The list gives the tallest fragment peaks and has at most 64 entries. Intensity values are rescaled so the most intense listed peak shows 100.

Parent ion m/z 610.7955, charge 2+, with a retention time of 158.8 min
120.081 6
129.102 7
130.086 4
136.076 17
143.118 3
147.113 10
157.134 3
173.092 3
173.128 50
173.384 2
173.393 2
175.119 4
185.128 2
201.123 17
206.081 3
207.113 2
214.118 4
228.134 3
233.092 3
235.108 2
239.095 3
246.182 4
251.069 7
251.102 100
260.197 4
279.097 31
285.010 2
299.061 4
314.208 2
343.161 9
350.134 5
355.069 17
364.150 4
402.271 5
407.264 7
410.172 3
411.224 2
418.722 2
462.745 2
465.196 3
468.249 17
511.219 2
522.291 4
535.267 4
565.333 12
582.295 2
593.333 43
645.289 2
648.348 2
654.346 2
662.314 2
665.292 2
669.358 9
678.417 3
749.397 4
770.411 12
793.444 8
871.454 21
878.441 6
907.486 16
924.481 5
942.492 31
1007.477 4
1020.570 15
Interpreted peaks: y1 +K = 147.113 | y2 +L = 260.197 | y3 +F = 407.264 | y4 +D = 522.291 | y5 +F = 669.358 | y6 +T = 770.411 | y7 +T = 871.454 | y8 +A = 942.492 | b2 +DY = 279.097 | b3 +A = 350.134 | y1-H2O = 129.102 | y1-NH3 = 130.086 | y8-H2O = 924.481 | y8-H2O 2+ = 462.745 | a2 = 251.102 | int. AT = 173.092 | int. YA-CO = 207.113 | int. YA = 235.108 | int. TFD = 364.150 | int. FDF = 410.172 | int. TTFD = 465.196 | int. TFDF = 511.219 | F immonium = 120.081 | Y immonium = 136.076
Peptide: DYATTFDFLK - 0.99
Modifications: none; Monoisotopic mass: 1219.5761 Da; Precursor error: +0.3 ppm; Matched intensity: 50%; Bond coverage: 8 of 9; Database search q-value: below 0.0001; Neutral mass: 1219.576 Da; Residues whose order the peaks leave open: D1-Y2

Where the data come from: Experimental condition: organism: human gut microbiota; material: fecal microbes (stool). Proteolytic enzyme: trypsin. Setup: Orbitrap Fusion, HCD.